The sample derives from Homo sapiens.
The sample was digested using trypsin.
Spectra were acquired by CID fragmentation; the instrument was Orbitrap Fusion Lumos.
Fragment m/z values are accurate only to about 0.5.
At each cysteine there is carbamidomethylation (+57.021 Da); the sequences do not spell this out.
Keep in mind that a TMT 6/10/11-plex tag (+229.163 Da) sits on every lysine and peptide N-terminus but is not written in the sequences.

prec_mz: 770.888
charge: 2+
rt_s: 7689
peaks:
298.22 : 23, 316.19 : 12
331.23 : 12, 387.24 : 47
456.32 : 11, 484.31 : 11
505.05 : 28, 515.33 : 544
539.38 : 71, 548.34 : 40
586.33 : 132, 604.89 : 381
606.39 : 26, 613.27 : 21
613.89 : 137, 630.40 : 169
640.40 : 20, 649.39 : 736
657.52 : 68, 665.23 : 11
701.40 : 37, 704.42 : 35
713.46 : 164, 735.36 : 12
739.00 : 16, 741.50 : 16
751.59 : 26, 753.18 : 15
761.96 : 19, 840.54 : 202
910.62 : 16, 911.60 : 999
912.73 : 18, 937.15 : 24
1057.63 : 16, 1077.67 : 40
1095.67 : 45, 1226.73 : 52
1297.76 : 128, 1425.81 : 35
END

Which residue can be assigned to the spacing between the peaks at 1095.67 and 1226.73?
Here the gap is 131.06, a match for methionine (M) with its residue mass of 131.04.

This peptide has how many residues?
Number of residues: 12.

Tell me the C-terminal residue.
P, proline.

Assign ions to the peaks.
298.22	y3-NH3
515.33	y5-H2O
606.39	b3
613.27	y6-NH3
630.40	y6
701.40	y7
751.59	b4-H2O
840.54	b5
911.60	b6
912.73	b6 isotope
1077.67	b8-H2O
1095.67	b8
1226.73	b9
1297.76	b10
1425.81	b11

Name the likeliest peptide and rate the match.
  FQTYAAPSMAQP - 99%